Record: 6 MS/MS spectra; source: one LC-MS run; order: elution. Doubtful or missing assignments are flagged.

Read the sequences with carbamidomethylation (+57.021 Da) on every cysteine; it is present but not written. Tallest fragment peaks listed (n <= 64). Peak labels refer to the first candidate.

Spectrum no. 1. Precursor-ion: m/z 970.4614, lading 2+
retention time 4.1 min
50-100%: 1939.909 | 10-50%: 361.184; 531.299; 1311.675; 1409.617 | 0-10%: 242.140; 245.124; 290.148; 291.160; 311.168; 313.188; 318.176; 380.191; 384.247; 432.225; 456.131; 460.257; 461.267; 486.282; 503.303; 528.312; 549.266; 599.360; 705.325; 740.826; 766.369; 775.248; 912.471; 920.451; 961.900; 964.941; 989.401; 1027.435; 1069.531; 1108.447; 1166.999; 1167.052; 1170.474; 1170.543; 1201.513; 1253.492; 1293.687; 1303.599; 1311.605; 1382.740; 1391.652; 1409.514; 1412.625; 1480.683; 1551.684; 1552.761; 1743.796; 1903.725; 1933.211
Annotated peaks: y6 = 528.312, y7 = 599.360, y15 = 1409.617, y15++ = 705.325, y16 = 1480.683, y16++ = 740.826, y17 = 1551.684, b3 = 318.176, b5 = 460.257, b6 = 531.299, b15 = 1412.625, y15-H3PO4 = 1311.675, b12-H3PO4 = 1069.531, a6 = 503.303, internal-AVAA = 313.188
Rank 1: FAVAAAPAATES(ph)SSAPAAAAK
How sure: long shot
Not ruled out: FAVAAAPAATESSS(ph)APAAAAK - long shot; FAVAAAPAATESS(ph)SAPAAAAK - long shot; FAVAAAPAAT(ph)ESSSAPAAAAK - long shot
These differ only in where the modification sits.

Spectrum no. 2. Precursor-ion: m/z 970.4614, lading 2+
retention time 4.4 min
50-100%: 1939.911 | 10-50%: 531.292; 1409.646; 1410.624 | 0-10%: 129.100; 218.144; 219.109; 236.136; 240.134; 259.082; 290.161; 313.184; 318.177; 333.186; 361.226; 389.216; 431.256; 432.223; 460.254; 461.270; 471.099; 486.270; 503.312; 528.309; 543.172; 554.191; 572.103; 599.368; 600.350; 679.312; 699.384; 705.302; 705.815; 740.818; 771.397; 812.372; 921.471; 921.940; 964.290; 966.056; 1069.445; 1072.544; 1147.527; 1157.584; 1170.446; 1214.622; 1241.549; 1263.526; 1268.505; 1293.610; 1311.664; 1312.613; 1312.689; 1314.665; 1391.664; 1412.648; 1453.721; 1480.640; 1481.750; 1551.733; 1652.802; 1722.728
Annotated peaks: y5 = 431.256, y6 = 528.309, y11 = 1069.445, y13 = 1241.549, y15 = 1409.646, y15++ = 705.302, y16 = 1480.640, y16++ = 740.818, y17 = 1551.733, b2 = 219.109, b3 = 318.177, b4 = 389.216, b5 = 460.254, b6 = 531.292, b8 = 699.384, y1-H2O = 129.100, y12-H3PO4 = 1072.544, y14-H3PO4 = 1214.622, y15-H3PO4 = 1311.664, y17-H3PO4 = 1453.721, prec-H3PO4++ = 921.471, prec = 1939.911, internal-AAP = 240.134, internal-AVAA = 313.184
Rank 1: FAVAAAPAATESSS(ph)APAAAAK
How sure: long shot
Not ruled out: FAVAAAPAATESS(ph)SAPAAAAK - long shot; FAVAAAPAATES(ph)SSAPAAAAK - long shot
These differ only in where the modification sits.

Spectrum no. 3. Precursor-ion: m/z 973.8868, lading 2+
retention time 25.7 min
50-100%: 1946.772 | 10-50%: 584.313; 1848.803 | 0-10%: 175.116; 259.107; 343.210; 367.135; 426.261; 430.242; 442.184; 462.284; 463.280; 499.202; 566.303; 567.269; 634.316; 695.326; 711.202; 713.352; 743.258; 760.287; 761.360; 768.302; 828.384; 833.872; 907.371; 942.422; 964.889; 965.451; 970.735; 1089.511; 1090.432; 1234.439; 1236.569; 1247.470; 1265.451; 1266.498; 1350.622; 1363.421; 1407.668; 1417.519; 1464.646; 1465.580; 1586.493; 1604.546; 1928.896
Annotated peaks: y1 = 175.116, y3 = 343.210, y4 = 430.242, y6 = 584.313, y7 = 713.352, y8 = 828.384, y9 = 942.422, y10 = 1089.511, y11 = 1236.569, y12 = 1350.622, y14 = 1464.646, b4 = 259.107, b9 = 711.202, b13 = 1234.439, b17 = 1604.546, y6-H2O = 566.303, y13-H2O++ = 695.326, b10-H3PO4 = 760.287, b11-H3PO4 = 907.371, prec-H2O++ = 964.889, prec = 1946.772
Rank 1: GGSGGS(ph)GGNFFNDEPGSPAR
How sure: very likely
Not ruled out: GGS(ph)GGSGGNFFNDEPGSPAR - long shot
These differ only in where the modification sits.
Precursor mass error: -0.1 ppm | Residues whose order the peaks leave open: G1-G4, G5-S6, P15-G16, P18-A19

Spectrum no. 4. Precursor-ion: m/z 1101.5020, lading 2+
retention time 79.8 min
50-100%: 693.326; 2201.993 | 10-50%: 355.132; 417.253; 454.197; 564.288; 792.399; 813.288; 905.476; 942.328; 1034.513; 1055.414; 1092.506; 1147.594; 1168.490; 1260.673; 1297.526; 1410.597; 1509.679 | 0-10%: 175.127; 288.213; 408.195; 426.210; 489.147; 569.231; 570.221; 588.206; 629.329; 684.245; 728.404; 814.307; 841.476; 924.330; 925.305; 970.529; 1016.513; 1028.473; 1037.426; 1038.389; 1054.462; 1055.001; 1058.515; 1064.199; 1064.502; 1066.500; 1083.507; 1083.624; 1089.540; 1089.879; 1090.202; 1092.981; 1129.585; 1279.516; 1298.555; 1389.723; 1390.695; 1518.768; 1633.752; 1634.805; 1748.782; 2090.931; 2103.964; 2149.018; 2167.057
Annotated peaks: y3 = 417.253, y4 = 564.288, y5 = 693.326, y6 = 792.399, y7 = 905.476, y8 = 1034.513, y9 = 1147.594, y10 = 1260.673, y11 = 1389.723, y12 = 1518.768, b3 = 355.132, b4 = 454.197, b5 = 569.231, b6 = 684.245, b7 = 813.288, b8 = 942.328, b9 = 1055.414, b10 = 1168.490, b11 = 1297.526, b13 = 1509.679, y7-CH4SO = 841.476, y8-H2O = 1016.513, y9-H2O = 1129.585, b8-H2O = 924.330, b8-NH3 = 925.305, b9-H2O = 1037.426, b9-NH3 = 1038.389, b11-H2O = 1279.516, prec-H2O++ = 1092.506, prec-NH3++ = 1092.981, prec = 2201.993, internal-DDEE = 489.147
Rank 1: (pyro)-QDQVDDEELLELVEM(ox)EIR
How sure: very likely
Precursor mass error: -6.9 ppm | Residues whose order the peaks leave open: Q1-Q3, E16-R18

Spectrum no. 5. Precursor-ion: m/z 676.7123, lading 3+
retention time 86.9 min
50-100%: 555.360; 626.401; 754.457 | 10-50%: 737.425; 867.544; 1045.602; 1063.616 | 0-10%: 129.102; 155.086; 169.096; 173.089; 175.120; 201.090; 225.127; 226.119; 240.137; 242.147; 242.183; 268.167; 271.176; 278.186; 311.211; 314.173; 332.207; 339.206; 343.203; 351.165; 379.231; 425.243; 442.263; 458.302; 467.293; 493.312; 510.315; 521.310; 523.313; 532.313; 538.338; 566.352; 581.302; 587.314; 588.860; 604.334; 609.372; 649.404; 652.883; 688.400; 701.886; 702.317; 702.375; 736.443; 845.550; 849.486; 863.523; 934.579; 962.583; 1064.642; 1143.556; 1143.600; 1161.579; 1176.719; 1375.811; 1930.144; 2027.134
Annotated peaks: y1 = 175.120, y4 = 458.302, y5 = 555.360, y5++ = 278.186, y6 = 626.401, y7 = 754.457, y8 = 867.544, b2 = 201.090, b3 = 314.173, b4 = 442.263, b10 = 1161.579, b10++ = 581.302, y2-NH3 = 271.176, y5-NH3 = 538.338, y6-NH3 = 609.372, y7-NH3 = 737.425, y10-NH3 = 1064.642, b4-NH3 = 425.243, b5-H2O = 521.310, b8-H3PO4 = 849.486, b9-H3PO4 = 962.583, b10-H3PO4 = 1063.616, b10-H2O = 1143.600, b10-H3PO4++ = 532.313, b11-H3PO4 = 1176.719, b11-H3PO4++ = 588.860, b12-H3PO4++ = 652.883, b13-H3PO4 = 1375.811, b13-H3PO4++ = 688.400, a2 = 173.089, internal-AP = 169.096, internal-PQ = 226.119, internal-APA = 240.137, internal-PAV = 268.167, internal-PQL = 339.206
Rank 1: AELKPQLS(ph)LTIQAPAVIR
How sure: near certain
Precursor mass error: -1.5 ppm | Residues whose order the peaks leave open: A1-E2, P5-T10, A15-I17

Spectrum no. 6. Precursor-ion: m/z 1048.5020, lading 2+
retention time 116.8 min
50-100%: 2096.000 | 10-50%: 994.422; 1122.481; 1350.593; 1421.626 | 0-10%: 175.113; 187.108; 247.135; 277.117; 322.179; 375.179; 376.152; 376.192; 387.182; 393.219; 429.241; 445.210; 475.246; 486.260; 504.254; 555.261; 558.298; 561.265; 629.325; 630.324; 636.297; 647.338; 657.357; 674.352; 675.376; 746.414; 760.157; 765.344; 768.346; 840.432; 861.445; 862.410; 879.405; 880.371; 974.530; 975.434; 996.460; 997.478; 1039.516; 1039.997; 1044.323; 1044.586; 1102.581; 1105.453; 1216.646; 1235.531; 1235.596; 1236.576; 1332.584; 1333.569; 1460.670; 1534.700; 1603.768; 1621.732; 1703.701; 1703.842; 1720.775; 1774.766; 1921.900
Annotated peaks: y3 = 393.219, y5 = 636.297, y6 = 765.344, y7 = 880.371, y8 = 994.422, y9 = 1122.481, y11 = 1350.593, y12 = 1421.626, y13 = 1534.700, y14 = 1621.732, b3 = 376.192, b4 = 475.246, b6 = 675.376, b7 = 746.414, b8 = 861.445, b9 = 974.530, b10 = 1102.581, b13 = 1460.670, b17 = 1921.900, y4-NH3 = 504.254, y9-NH3 = 1105.453, y11-H2O = 1332.584, y11-NH3 = 1333.569, b6-H2O = 657.357, prec-H2O++ = 1039.516, prec-NH3++ = 1039.997, prec = 2096.000, internal-VS = 187.108, internal-FE = 277.117
Rank 1: VFEVSLADLQNDEDQAFR
How sure: near certain
Precursor mass error: +1.7 ppm | Residues whose order the peaks leave open: V1-E3, D14-Q15, A16-F17

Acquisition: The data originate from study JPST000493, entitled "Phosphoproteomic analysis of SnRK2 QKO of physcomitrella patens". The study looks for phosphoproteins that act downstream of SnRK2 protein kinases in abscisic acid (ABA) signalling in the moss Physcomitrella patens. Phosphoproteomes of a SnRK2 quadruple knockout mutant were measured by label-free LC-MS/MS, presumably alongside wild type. Experimental condition: organism: Physcomitrella patens. Protein digestion was performed with trypsin. The data come from TripleTOF 5600.